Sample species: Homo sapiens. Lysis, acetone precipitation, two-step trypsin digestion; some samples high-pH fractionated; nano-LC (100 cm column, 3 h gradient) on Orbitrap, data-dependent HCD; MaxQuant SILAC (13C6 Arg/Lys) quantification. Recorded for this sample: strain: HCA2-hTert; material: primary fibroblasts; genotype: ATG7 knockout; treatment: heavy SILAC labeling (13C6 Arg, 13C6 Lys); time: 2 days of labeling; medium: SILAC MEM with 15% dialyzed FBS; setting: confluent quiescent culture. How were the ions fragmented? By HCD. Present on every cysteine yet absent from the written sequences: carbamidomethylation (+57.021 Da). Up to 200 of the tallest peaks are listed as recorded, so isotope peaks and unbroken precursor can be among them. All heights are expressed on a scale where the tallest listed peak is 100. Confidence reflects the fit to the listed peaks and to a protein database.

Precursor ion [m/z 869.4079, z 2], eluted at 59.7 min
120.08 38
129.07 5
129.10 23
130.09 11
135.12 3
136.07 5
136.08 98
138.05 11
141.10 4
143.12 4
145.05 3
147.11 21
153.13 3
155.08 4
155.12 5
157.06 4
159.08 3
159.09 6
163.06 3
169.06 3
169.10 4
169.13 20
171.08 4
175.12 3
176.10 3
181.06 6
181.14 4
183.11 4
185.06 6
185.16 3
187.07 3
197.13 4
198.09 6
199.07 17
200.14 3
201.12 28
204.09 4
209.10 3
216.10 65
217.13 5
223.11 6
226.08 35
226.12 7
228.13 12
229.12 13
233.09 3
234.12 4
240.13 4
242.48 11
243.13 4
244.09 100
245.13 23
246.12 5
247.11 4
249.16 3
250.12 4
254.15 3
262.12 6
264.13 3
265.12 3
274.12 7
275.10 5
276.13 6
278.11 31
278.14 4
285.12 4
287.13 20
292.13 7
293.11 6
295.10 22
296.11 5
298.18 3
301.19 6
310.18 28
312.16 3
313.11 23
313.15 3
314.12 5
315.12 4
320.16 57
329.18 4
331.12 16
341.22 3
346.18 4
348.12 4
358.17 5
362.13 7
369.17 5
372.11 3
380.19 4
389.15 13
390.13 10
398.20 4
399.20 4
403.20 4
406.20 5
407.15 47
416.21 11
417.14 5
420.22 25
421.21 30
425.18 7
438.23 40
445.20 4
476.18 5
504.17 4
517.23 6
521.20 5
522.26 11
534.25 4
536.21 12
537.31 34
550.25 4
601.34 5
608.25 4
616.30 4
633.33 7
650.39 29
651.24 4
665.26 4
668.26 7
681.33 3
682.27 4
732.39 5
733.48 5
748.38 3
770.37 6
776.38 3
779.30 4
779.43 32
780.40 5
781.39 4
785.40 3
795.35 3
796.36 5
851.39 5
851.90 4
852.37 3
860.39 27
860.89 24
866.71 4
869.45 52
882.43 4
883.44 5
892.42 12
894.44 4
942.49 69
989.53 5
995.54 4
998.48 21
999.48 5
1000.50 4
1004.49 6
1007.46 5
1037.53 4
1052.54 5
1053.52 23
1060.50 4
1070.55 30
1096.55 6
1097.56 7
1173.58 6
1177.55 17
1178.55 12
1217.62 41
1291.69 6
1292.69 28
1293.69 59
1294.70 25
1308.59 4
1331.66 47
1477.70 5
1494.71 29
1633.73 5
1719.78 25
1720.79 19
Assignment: NEYNFQYELVQYK
Conf.: secure, 99%
Modified residues: none
Chemical formula: C81H112N18O25
Precursor error: -1.9 ppm
Intensity explained: 50%
Source protein: UDP-glucose:glycoprotein glucosyltransferase 1 (UGGT1, Q9NYU2)
Residues the ladder does not order: N1-E2
Interpreted peaks: 120.08 -> imm F | 129.10 -> y1-H2O | 130.09 -> y1-NH3 | 136.08 -> imm Y | 147.11 -> y1 | 200.14 -> internal VQ-CO | 216.10 -> a2 | 226.08 -> b2-H2O | 228.13 -> internal VQ | 234.12 -> internal NF-CO | 243.13 -> internal EL | 244.09 -> b2 | 250.12 -> internal YN-CO | 262.12 -> internal NF | 264.13 -> internal QY-CO | 265.12 -> internal EY-CO | 275.10 -> internal EY-H2O | 276.13 -> internal FQ | 278.11 -> internal YN | 292.13 -> internal QY | 293.11 -> internal EY | 310.18 -> y2 | 341.22 -> internal LVQ | 389.15 -> b3-H2O | 390.13 -> b3-NH3 | 406.20 -> internal YEL | 407.15 -> b3 | 420.22 -> y3-H2O | 421.21 -> y3-NH3 | 425.18 -> internal YNF | 438.23 -> y3 | 504.17 -> b4-NH3 | 521.20 -> b4 | 534.25 -> internal QYEL | 537.31 -> y4 | 650.39 -> y5 | 651.24 -> b5-NH3 | 668.26 -> b5 | 779.30 -> b6-NH3 | 779.43 -> y6 | 942.49 -> y7 | 1052.54 -> y8-H2O | 1053.52 -> y8-NH3 | 1070.55 -> y8 | 1217.62 -> y9 | 1331.66 -> y10 | 1477.70 -> y11-NH3 | 1494.71 -> y11